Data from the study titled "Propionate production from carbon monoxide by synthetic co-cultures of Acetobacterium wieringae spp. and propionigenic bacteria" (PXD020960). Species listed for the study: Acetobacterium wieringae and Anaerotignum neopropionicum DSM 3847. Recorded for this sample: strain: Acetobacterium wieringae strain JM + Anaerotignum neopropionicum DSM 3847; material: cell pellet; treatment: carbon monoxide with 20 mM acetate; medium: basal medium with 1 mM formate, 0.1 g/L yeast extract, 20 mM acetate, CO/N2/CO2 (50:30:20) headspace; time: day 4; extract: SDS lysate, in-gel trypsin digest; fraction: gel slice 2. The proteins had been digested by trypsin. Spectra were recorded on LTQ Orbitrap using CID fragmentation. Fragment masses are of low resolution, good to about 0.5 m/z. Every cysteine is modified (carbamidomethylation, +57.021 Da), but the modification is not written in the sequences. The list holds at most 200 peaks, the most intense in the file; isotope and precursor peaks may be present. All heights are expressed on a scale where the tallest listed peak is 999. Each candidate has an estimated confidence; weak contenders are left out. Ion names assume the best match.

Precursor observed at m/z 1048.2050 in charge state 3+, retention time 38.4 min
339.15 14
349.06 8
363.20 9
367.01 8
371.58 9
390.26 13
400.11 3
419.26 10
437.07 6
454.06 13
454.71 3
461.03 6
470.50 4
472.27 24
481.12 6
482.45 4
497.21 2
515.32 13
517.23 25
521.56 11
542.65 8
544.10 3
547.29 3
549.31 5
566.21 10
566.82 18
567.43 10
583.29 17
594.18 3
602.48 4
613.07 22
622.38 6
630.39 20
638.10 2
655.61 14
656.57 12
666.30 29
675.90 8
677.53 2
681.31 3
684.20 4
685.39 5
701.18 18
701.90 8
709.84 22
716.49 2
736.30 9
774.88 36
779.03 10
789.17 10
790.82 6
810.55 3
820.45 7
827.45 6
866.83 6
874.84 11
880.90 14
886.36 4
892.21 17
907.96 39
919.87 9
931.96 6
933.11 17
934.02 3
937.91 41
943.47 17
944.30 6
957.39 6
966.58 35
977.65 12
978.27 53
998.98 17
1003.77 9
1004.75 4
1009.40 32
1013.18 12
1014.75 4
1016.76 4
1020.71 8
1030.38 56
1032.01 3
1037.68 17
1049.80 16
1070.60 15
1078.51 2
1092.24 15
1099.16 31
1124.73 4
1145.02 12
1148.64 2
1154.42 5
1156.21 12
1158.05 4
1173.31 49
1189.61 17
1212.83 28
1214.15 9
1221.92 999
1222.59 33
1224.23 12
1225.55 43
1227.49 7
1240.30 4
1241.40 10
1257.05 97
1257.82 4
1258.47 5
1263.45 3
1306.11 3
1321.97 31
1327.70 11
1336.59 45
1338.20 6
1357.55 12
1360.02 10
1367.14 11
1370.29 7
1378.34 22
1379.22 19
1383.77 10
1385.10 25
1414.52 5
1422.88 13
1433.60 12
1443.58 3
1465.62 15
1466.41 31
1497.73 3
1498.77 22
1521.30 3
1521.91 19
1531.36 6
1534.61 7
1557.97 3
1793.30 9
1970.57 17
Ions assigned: 472.27 -> y(4), 937.91 -> y(16)^2+, 1173.31 -> y(22)^2+, 1257.05 -> y(24)^2+ +AP, 1321.97 -> y(25)^2+ +E, 1336.59 -> b(26)^2+, 1498.77 -> b(29)^2+ +LLV, 1221.92 -> y(23)^2+ or b(24)^2+
Sequence: LVSSNEAPGGNVSGTTDM[Oxidation]NPIKEQIDLLVK
P(correct): 0.90
Modifications: oxidation on M18; Formula: C133H224N36O49S; Calculated monoisotopic mass: 3141.5864 Da; Precursor error: +2.2 ppm; Explained intensity: 47%